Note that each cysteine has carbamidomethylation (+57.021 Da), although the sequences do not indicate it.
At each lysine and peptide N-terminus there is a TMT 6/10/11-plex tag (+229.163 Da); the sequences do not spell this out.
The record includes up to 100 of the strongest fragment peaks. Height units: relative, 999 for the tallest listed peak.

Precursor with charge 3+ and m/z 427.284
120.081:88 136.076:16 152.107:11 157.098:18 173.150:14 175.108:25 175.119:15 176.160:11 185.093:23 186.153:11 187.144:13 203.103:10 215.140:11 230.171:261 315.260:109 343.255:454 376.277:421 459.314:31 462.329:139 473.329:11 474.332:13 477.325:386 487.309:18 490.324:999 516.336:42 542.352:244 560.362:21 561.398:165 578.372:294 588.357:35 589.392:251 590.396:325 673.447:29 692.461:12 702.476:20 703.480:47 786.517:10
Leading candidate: LFVLTTK
How sure: almost certain
Other possibilities: none in contention
PTMs: only the fixed ones
Explained intensity: 81%
Backbone bonds with an ion: 6 of 6
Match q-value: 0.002
Source protein: NudC domain-containing protein 1 (NUDCD1, Q96RS6)
Position in protein: 566-572
Precursor neutral mass: 1278.830 Da
Residues the ladder does not order: none
Assigned peaks: 490.324 is b2, 343.255 is b1, 376.277 is y1, 477.325 is y2, 578.372 is y3, 230.171 is tag ion, 589.392 is b3, 561.398 is a3, 462.329 is a2, 315.260 is a1, 120.081 is immonium F, 459.314 is y2-18, 673.447 is y4-18, 175.108 is TT-28 internal, 185.093 is TT-18 internal, 560.362 is y3-18, 702.476 is b4, 187.144 is LT-28 internal, 215.140 is LT internal, 203.103 is TT internal

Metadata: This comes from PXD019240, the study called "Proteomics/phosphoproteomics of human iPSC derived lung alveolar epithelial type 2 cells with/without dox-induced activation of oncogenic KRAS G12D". Derived from Homo sapiens. Experimental condition: strain: iPSC line with NKX2-1 GFP and SFTPC tdTomato reporters; material: iPSC-derived alveolar epithelial type 2 cells; genotype: doxycycline-inducible KRAS G12D in AAVS1; extract: whole proteome; tmt mix: doxycycline vs vehicle. Proteins were digested with trypsin. Acquisition was done on Q Exactive HF-X. Fragments with a clear isotope pattern were recalculated as singly charged ions.